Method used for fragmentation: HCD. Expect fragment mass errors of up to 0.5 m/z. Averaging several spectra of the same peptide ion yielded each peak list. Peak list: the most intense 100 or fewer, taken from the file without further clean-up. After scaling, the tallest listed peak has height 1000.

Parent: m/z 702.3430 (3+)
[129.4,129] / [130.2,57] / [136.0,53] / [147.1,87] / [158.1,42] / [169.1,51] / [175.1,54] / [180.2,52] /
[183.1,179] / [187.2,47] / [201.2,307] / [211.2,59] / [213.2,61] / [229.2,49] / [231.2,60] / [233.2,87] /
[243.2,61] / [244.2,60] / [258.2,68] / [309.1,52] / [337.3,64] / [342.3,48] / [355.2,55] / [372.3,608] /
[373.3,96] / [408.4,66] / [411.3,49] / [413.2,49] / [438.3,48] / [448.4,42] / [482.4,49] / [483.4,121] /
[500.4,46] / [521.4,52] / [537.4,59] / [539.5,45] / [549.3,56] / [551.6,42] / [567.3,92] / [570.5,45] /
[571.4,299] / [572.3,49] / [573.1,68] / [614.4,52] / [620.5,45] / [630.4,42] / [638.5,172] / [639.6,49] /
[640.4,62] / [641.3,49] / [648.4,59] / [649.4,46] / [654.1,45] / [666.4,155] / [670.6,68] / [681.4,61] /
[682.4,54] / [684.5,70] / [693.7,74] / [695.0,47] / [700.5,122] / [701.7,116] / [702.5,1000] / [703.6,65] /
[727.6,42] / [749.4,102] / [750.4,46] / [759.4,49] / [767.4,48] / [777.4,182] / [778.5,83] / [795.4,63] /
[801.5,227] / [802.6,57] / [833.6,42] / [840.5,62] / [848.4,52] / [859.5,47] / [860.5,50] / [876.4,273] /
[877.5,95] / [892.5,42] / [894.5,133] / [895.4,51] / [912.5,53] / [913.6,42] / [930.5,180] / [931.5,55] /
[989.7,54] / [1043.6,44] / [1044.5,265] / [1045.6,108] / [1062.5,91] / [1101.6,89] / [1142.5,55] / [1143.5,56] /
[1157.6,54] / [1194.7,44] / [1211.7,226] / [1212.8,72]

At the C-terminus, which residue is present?
K = lysine.

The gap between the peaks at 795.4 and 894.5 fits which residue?
Gap: 99.1 | Match: valine (V) | Residue mass: 99.1

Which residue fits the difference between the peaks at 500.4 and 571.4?
The two peaks differ by 71.0; this matches alanine (A), residue mass 71.0.

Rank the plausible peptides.
EVEENGHVPALETEAQPQK - near certain, 99%

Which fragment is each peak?
147.1 → y1
201.2 → a2
211.2 → b2-H2O
229.2 → b2
372.3 → y3
373.3 → y3 M+1
483.4 → y13+++ or y4-NH3
500.4 → y4
571.4 → y5
572.3 → y5 M+1
630.4 → a6
767.4 → a7
777.4 → b7-H2O
778.5 → b7-H2O M+1
795.4 → b7
801.5 → y7
802.6 → y7 M+1
876.4 → b8-H2O
894.5 → b8
895.4 → b8 M+1
912.5 → y8-H2O
930.5 → y8
931.5 → y8 M+1
1043.6 → y9
1044.5 → b10-H2O
1045.6 → b10-H2O M+1
1062.5 → b10
1157.6 → b11-H2O
1194.7 → y11-NH3
1211.7 → y11
1212.8 → y11 M+1

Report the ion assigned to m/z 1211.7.
m/z 1211.7, ion y11, the last 11 residues (PALETEAQPQK), charge 1+.

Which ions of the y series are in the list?
y1, y3, y4, y5, y7, y8, y9 and y11.